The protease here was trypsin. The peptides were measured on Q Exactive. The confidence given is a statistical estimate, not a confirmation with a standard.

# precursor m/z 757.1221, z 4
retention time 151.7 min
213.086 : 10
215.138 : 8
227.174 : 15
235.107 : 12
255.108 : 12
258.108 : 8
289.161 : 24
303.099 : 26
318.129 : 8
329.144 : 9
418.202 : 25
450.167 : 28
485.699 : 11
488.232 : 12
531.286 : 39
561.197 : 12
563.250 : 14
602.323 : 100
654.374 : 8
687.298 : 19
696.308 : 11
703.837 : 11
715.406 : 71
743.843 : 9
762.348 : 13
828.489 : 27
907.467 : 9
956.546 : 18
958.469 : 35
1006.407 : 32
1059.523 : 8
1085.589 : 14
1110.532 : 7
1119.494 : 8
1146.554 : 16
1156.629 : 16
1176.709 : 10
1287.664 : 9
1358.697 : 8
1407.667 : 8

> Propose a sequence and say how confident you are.
(+42.01)-STSKPNM(+15.99)SDLGQSLYAMAEQLIALENR (near certain, 99%)

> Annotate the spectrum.
y_5 602.323, y_6 715.406, y_4 531.286, b_9 1006.407, y_7 828.489, y_3 418.202, y_2 289.161, b_13-H2O 2+ 687.298, y_8 956.546, y_10 1156.629, internal LI 227.174, y_9 1085.589, internal YA 235.107, internal PNM(+15.99)SD 561.197, b_13 2+ 696.308, b_2-H2O 213.086, b_14-H2O 2+ 743.843, internal AEQ 329.144, y_11 1287.664, internal EQ 258.108, y_19-NH3 2+ 1059.523, y_12 1358.697, b_10 1119.494, b_3 318.129

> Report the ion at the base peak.
The peak at m/z 602.323 is the ion y_5, which here means the last 5 residues (ALENR), charge 1+.

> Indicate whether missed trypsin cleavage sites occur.
No missed sites.

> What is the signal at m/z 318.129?
Peak at m/z 318.129, assigned b_3: the first 3 residues (STS), charge 1+.